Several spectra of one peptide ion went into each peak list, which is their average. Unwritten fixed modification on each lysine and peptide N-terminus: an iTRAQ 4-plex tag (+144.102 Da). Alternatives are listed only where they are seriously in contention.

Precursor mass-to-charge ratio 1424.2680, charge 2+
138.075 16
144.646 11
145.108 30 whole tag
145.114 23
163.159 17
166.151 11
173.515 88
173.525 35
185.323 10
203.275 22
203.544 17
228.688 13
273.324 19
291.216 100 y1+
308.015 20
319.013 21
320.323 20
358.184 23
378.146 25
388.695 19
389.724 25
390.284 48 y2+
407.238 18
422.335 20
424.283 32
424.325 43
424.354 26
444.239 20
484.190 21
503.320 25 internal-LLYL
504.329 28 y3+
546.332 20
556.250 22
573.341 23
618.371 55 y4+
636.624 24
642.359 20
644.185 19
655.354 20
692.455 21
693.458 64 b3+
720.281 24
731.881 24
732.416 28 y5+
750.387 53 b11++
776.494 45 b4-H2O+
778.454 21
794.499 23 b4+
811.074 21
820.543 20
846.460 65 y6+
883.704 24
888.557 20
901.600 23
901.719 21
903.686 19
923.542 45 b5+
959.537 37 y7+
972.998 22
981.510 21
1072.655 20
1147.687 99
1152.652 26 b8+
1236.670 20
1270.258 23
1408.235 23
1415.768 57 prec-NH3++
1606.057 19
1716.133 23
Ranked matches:
1. IYKTEGTAMESLLYLNNNNVK 0.99
Modifications: only the fixed ones | Formula: C118[13C]9H207N30[15N]3O38S | Calculated monoisotopic mass: 2846.5214 Da | Bonds covered: 12 of 20 | From protein: Merozoite surface protein P92 (PF92, Q8ID66) | Order taken from the database: I1-K3, G6-A8, M9-S11, L12-Y14

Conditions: The origin of the sample is Plasmodium falciparum. MS/MS fragmentation: HCD.